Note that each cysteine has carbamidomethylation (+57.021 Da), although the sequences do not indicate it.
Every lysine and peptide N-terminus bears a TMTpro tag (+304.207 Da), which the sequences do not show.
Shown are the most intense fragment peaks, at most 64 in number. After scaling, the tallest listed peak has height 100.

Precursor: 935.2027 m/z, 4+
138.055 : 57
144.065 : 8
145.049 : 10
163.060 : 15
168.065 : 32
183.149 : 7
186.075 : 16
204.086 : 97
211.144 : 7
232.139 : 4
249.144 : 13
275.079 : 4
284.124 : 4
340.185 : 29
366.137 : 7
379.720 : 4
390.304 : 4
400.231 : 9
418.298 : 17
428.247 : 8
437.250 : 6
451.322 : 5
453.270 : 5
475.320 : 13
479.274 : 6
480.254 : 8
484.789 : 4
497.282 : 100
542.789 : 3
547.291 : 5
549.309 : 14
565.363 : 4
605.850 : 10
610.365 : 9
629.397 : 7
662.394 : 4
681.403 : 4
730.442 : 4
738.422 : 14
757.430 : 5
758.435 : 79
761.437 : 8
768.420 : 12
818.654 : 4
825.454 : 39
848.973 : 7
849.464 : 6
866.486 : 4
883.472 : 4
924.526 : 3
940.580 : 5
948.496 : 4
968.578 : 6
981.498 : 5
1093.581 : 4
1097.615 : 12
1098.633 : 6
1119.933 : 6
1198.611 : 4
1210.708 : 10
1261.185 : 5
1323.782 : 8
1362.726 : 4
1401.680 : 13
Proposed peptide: IGPGEPLELLCN[Glycan:HexNAc2Hex5]VSGALPPAGR
Estimated probability: 0.90
Molecular formula: C151[13C]7H262N30[15N]2O68S
Mass error: -2.8 ppm
Matched intensity: 78%
Cleavages seen: 16 of 21
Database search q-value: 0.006
Protein match: Immunoglobulin superfamily member 8 (IGSF8, Q969P0)
Taxon: Homo sapiens
Measured neutral mass: 3736.782 Da
Fragment annotation:
138.055 : 57 "HexNAc fragment"
144.065 : 8 "HexNAc fragment"
145.049 : 10 "unknown"
163.060 : 15 "unknown"
168.065 : 32 "HexNAc-2H2O"
183.149 : 7 "PL-CO internal"
186.075 : 16 "HexNAc-H2O"
204.086 : 97 "HexNAc"
211.144 : 7 "PL internal"
232.139 : 4 "y2"
249.144 : 13 "y5^2"
275.079 : 4 "CN internal"
284.124 : 4 "PGE internal"
340.185 : 29 "EPL internal"
366.137 : 7 "HexHexNAc"
379.720 : 4 "unknown"
390.304 : 4 "a1"
400.231 : 9 "y4"
418.298 : 17 "b1"
428.247 : 8 "unknown"
437.250 : 6 "unknown"
451.322 : 5 "unknown"
453.270 : 5 "PLEL internal"
475.320 : 13 "b2"
479.274 : 6 "unknown"
480.254 : 8 "y5-NH3"
484.789 : 4 "unknown"
497.282 : 100 "y5"
542.789 : 3 "unknown"
547.291 : 5 "unknown"
549.309 : 14 "unknown"
565.363 : 4 "unknown"
605.850 : 10 "unknown"
610.365 : 9 "y6"
629.397 : 7 "b4"
662.394 : 4 "unknown"
681.403 : 4 "y7"
730.442 : 4 "a5"
738.422 : 14 "y8"
757.430 : 5 "unknown"
758.435 : 79 "b5"
761.437 : 8 "unknown"
768.420 : 12 "unknown"
818.654 : 4 "unknown"
825.454 : 39 "y9"
848.973 : 7 "unknown"
849.464 : 6 "unknown"
866.486 : 4 "unknown"
883.472 : 4 "unknown"
924.526 : 3 "y10"
940.580 : 5 "a7"
948.496 : 4 "unknown"
968.578 : 6 "b7"
981.498 : 5 "unknown"
1093.581 : 4 "unknown"
1097.615 : 12 "b8"
1098.633 : 6 "unknown"
1119.933 : 6 "unknown"
1198.611 : 4 "y12"
1210.708 : 10 "b9"
1261.185 : 5 "Y0^2"
1323.782 : 8 "b10"
1362.726 : 4 "Y1^2"
1401.680 : 13 "unknown"

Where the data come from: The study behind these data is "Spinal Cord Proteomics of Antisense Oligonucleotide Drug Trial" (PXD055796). Organism: Homo sapiens. Sample conditions: run type: fraction series; material: spinal cord tissue; extract: high-pH reversed-phase peptide fraction; fraction: 05. Proteins were subjected to digestion with trypsin. Spectra were acquired by HCD fragmentation; the instrument was Orbitrap Astral.